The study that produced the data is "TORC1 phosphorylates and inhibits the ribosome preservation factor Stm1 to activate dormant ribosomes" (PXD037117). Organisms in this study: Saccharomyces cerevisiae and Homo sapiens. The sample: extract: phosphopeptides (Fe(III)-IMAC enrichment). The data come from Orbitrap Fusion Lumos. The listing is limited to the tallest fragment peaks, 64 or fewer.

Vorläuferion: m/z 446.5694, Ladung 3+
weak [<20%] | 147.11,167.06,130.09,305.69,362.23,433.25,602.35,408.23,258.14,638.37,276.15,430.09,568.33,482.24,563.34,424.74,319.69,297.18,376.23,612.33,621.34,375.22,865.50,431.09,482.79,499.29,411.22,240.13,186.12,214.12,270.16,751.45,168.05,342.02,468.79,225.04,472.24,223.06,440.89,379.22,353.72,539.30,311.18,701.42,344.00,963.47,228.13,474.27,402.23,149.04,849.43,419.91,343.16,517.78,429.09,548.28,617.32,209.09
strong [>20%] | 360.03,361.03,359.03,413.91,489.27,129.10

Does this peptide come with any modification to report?
Yes, as follows: phosphorylation on S5.

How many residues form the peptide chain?
Residue count: 11.

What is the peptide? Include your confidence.
NKRAS(ph)VINVEK
Confidence in the match: almost certain
Lower-ranked matches: none in contention

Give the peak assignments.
{"y1-H2O": 129.10, "y1-NH3": 130.09, "y1": 147.11, "y2-H2O": 258.14, "b5-H3PO4++": 270.16, "y2": 276.15, "b6-H3PO4++": 319.69, "internal-NVE": 343.16, "y3": 375.22, "b7-H3PO4++": 376.23, "prec-H3PO4+++": 413.91, "b8-H3PO4++": 433.25, "prec-NH3+++": 440.89, "y4-NH3": 472.24, "b8++": 482.24, "b9-H3PO4++": 482.79, "y4": 489.27, "y9-H3PO4++": 499.29, "b5-H3PO4": 539.30, "y9++": 548.28, "y10-H3PO4++": 563.34, "y5": 602.35, "y10++": 612.33, "b6-H3PO4": 638.37, "y6": 701.42, "b7-H3PO4": 751.45, "b7": 849.43, "b8-H3PO4": 865.50, "b8": 963.47}

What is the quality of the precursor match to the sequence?
Error in ppm: 0.0 (calculated m/z 446.5694).

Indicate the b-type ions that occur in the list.
b7 and b8.